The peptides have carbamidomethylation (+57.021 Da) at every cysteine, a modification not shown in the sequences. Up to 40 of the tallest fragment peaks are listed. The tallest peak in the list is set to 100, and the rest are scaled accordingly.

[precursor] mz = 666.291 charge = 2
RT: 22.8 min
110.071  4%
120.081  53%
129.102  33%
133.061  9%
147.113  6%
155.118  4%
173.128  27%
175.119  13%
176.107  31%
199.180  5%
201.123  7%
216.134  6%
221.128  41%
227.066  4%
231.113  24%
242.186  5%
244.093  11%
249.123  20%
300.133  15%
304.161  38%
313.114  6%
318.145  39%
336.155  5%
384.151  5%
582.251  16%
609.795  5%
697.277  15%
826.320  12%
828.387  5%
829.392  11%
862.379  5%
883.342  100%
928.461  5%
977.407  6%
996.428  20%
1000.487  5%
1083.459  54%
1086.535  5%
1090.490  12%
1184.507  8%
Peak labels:
y1 +R 175.119
y2 +E 304.161
y4 +YD 582.251
y5 +D 697.277
y6 +E 826.320
y7 +G 883.342
y8 +I 996.428
y9 +S 1083.459
y10 +T 1184.507
b2 +FT 249.123
b3 +S 336.155
b2-H2O 231.113
b3-H2O 318.145
a2 221.128
internal SI-CO 173.128
internal SI 201.123
immonium F 120.081
Putative peptide: FTSIGEDYDER 99%
Formula: C57H82N14O23
Theoretical neutral mass: 1330.5677 Da
Matched intensity: 71%
Source protein: Prohibitin 1 (PHB1, P35232)
Neutral mass: 1330.567 Da
Residues whose order the peaks leave open: Y8-D9

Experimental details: Sampled organism(s): Homo sapiens. The sample: run type: fraction series; strain: Hep3B; material: cells; health: hepatocellular carcinoma; method: Q Exactive, data-dependent LC-MS/MS; fraction: fraction 19. The fragments were produced by HCD.